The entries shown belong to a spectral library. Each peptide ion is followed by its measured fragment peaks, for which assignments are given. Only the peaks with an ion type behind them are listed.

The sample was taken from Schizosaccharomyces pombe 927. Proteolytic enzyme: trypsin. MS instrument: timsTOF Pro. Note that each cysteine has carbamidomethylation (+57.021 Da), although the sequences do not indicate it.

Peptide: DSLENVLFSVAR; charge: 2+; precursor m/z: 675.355
246.157 4 y2
316.147 5 b3
432.257 21 y4
445.191 5 b4
542.210 4 b5-NH3
579.325 52 y5
641.280 10 b6-NH3
658.307 6 b6
692.408 100 y6
791.475 20 y7
888.486 6 y8-NH3
905.521 46 y8
1034.566 20 y9
1147.661 5 y10
Assignment confidence: 99%

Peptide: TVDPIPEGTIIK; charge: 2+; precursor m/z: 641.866
316.152 8 b3
373.278 5 y3
385.172 4 int. PEGT
395.188 2 b4-H2O
413.201 6 b4
474.335 2 y4
498.256 8 int. PEGTI
531.353 5 y5
611.341 10 int. PEGTII
660.397 7 y6
757.448 100 y7
870.522 2 y8
967.584 18 y9
1082.613 14 y10
Assignment confidence: 99%

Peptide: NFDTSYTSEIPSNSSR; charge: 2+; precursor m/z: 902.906
217.082 3 int. DT
262.119 6 b2
263.101 4 int. FD
377.143 11 b3
463.224 3 y4
478.194 14 b4
547.215 20 b5-H2O
647.310 100 y6
710.277 3 b6-H2O
711.274 6 b6-NH3
760.400 21 y7
829.335 8 b7
889.433 14 y8
893.900 6 prec-H2O²⁺
976.472 25 y9
1045.404 6 b9
1077.522 23 y10
1158.501 5 b10
1240.590 3 y11
Assignment confidence: 99%